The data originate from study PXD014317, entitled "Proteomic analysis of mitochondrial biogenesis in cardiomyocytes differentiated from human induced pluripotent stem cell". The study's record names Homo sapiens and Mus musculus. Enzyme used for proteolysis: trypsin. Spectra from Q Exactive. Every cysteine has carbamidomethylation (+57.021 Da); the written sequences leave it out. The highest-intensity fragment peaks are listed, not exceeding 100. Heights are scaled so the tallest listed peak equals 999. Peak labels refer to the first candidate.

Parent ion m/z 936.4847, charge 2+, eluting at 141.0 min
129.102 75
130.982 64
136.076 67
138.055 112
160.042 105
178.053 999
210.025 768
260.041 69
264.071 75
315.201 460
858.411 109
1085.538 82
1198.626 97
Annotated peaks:
* 129.102 = y1-H2O
* 315.201 = y3
* 858.411 = y8
* 1085.538 = y10
* 1198.626 = y11
Best hit: ATSTAELLVQGEEEVPAK (confidence 0.60); another sequence or form (confidence 0.40)
Measured neutral mass: 1870.955 Da